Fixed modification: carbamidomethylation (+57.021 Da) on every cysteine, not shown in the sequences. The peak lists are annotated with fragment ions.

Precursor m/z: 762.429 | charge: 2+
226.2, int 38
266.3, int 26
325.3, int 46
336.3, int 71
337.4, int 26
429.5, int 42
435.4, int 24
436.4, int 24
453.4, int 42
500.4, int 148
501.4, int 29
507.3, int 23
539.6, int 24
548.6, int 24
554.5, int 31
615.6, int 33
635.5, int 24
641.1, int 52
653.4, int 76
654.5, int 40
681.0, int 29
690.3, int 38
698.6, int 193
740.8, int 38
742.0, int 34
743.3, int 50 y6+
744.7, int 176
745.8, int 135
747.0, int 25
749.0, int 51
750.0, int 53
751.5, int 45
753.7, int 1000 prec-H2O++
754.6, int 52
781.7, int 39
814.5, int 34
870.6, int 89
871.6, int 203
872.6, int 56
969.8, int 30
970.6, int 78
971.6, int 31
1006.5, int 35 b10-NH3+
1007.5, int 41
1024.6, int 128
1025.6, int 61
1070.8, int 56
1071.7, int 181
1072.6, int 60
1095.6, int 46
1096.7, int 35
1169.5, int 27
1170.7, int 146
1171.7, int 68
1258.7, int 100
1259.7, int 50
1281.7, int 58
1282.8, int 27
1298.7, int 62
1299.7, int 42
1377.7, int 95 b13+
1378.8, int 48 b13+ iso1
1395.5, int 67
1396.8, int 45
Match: IGGVNNPEQNKIIK
Est. probability: 90%
Other possibilities: none found
Modified residues: none | Monoisotopic mass: 1522.8467 Da | Cleavages seen: 2 of 13 | Protein's organism: Saccharomyces cerevisiae | Order not fixed by the main ion series: I1-E8, Q9-I13

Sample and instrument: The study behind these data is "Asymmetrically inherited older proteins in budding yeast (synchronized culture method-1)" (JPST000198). The material is from Saccharomyces cerevisiae. Experimental condition: material: mother cells; treatment: alpha-factor synchronization; time: one cell cycle after G1 release; fraction: fraction 22. Digestion enzyme: trypsin. Source instrument: LTQ Orbitrap. Fragment masses are of low resolution, good to about 0.5 m/z.